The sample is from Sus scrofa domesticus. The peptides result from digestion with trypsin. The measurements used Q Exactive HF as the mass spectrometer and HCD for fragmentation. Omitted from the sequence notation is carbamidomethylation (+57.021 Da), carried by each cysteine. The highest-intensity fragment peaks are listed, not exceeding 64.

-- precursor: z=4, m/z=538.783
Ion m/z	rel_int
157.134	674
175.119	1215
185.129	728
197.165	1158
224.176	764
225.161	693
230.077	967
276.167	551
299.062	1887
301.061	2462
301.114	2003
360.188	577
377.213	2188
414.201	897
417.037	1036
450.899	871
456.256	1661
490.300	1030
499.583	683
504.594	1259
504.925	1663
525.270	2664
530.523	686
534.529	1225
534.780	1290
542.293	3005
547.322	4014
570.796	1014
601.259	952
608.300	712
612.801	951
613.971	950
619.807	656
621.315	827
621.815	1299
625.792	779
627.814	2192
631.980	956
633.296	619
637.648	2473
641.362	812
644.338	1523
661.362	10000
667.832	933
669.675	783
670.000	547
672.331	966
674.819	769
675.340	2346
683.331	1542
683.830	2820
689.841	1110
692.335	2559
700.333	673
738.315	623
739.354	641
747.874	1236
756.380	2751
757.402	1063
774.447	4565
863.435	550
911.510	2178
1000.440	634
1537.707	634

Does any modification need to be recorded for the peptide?
No, none.

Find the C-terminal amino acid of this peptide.
That is arginine (R).

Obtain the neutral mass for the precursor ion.
Applying (m/z − 1.00728) × 4 yields 2151.103 Da.

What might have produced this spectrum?
KLANDVKENNDHLNGLTTR
Confidence in the match: almost certain

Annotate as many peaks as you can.
175.119  y1
276.167  y2
377.213  y3
490.300  y4
547.322  y5
661.362  y6
774.447  y7
911.510  y8
456.256  y8++
570.796  y10++
627.814  y11++
692.335  y12++
756.380  y13++
504.594  y13+++
863.435  y15++
613.971  y16+++
637.648  y17+++
675.340  y18+++
542.293  b5
641.362  b6
621.315  b11++
689.841  b12++
360.188  y3-NH3
644.338  y6-NH3
683.331  y12-H2O++
683.830  y12-NH3++
747.874  y13-NH3++
224.176  b2-H2O
225.161  b2-NH3
525.270  b5-NH3
612.801  b11-NH3++
534.529  p-NH3++++
157.134  LA-CO internal
185.129  LA internal
230.077  ND internal
301.114  AND internal
414.201  LAND internal
504.925  y13+++ isotope
534.780  p-NH3++++ isotope

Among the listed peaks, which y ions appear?
y1, y2, y3, y4, y5, y6, y7, y8, y10, y11, y12, y13, y15, y16, y17 and y18.

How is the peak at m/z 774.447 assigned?
Identity of m/z 774.447: y7 - the last 7 residues (LNGLTTR), charge 1+.

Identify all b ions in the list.
b5, b6, b11 and b12.

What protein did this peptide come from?
Laminin subunit alpha-2 (A0A8D1AS40), residues 2094 to 2112 (other genes whose proteins hold it: 20).